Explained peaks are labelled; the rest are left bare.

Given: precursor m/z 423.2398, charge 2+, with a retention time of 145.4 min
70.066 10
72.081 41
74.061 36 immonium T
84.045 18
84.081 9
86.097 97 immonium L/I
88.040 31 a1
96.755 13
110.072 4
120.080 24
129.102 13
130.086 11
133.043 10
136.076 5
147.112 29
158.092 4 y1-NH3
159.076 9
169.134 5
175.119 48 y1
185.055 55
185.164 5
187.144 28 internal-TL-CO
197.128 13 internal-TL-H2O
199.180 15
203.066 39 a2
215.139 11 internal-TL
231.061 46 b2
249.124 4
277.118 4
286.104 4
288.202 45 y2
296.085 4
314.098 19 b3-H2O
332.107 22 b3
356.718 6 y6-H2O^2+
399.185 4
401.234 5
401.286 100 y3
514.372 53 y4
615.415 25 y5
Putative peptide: DDTLILR
Confidence: almost certain, 99%
Mods: none | Formula: C36H64N10O13 | Theoretical neutral mass: 844.4654 Da | Error: -0.5 ppm | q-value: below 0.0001 | Observed mass: 844.465 Da | Stretches of unproven order: none

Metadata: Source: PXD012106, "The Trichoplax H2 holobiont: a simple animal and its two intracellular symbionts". Sample from Trichoplax sp. H2. Conditions of this sample: material: whole animals. The digesting enzyme was trypsin. Instrument: Q Exactive, HCD.